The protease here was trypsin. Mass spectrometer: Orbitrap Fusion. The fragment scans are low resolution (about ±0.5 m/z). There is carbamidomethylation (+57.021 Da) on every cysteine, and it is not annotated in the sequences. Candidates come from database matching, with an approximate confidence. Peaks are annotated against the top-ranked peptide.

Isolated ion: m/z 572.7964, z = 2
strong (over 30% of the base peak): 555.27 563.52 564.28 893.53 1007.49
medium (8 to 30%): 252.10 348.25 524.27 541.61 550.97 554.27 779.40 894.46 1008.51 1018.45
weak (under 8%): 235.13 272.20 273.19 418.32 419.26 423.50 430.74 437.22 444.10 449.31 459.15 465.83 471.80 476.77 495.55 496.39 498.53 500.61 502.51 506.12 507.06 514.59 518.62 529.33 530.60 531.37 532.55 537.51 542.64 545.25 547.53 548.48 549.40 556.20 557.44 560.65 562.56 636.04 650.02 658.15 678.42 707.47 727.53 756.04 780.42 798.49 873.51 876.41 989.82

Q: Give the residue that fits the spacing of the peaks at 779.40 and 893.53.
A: The match is asparagine (N): gap 114.13, residue mass 114.04.

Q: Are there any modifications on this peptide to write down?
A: No, none to report.

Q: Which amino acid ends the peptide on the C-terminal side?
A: R, arginine.

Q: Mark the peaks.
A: 418.32 (y4+); 531.37 (y5+); 678.42 (y6+); 779.40 (y7+); 893.53 (y8+); 1007.49 (y9+); 252.10 (b2+); 798.49 (b7+); 876.41 (y8-NH3+); 235.13 (b2-NH3+); 348.25 (b3-H2O+); 563.52 (prec-H2O++); 894.46 (y8+ M+1); 1008.51 (y9+ M+1)

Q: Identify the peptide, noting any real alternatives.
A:
1) HNNTFIATAR (99%)

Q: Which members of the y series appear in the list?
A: y4, y5, y6, y7, y8 and y9.

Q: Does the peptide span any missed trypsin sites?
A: There are none.

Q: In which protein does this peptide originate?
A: E2 ubiquitin-conjugating enzyme (KP509_18G014700, A0A8T2SRE3), residues 132 to 141.

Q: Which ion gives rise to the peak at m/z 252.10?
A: Peak at m/z 252.10, assigned b2+: the first 2 residues (HN), charge 1+.